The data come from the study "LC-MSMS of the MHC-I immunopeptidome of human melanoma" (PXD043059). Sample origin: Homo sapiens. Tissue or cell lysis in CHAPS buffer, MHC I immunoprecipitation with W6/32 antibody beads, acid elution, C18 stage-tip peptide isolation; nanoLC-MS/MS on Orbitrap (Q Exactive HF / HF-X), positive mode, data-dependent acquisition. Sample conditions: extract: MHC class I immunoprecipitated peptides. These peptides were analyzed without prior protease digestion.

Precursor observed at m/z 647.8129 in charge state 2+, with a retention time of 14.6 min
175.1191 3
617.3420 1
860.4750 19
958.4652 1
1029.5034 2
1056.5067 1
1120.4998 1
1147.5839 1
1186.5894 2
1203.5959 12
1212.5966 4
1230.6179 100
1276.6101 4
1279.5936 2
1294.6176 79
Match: M[+15.9949]TADSRSQVQR, probability 90%
Chemical formula: C49H87N19O20S | Calculated monoisotopic mass: 1293.6095 Da | Explained intensity: 47% | Backbone bonds with an ion: 4 of 10 | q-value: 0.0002 | From protein: Proteasome subunit alpha type-6 (PSMA6, P60900) | Position in protein: 83-93 | Protein's organism: Homo sapiens | Precursor neutral mass: 1293.611 Da
Matched peaks: 1294.6176 prec, 860.4750 y7, 175.1191 y1, 1029.5034 y9-NH3, 958.4652 y8-NH3, 1056.5067 b10-CH4SO, 617.3420 y5, 1120.4998 b10, 1147.5839 y10